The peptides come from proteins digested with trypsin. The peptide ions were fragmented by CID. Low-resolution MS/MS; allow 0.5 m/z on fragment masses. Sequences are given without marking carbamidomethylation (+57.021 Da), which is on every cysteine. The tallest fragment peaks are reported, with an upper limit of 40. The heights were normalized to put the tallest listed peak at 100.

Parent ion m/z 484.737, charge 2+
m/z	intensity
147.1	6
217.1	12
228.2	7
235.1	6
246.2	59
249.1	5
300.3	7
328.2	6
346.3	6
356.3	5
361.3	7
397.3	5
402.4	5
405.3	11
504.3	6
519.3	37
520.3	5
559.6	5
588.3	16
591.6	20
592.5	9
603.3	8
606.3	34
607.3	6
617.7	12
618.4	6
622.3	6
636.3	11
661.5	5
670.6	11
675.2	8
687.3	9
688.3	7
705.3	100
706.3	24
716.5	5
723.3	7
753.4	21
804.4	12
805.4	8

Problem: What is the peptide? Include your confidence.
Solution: QSFSASDVK 0.99

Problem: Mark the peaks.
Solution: {"b7-H2O+": 705.3, "y2+": 246.2, "y5+": 519.3, "y6+": 606.3, "y7+": 753.4, "y6-H2O+": 588.3, "b8-H2O+": 804.4, "b7+": 723.3, "y3+": 361.3, "y2-H2O+": 228.2, "b3-NH3+": 346.3, "y1+": 147.1, "y6+ 13C": 607.3, "b5-NH3+": 504.3, "y5+ 13C": 520.3}

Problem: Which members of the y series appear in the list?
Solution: y1, y2, y3, y5, y6 and y7.

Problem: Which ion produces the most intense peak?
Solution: It is b7-H2O+ at m/z 705.3: the first 7 residues (QSFSASD), charge 1+ after loss of water.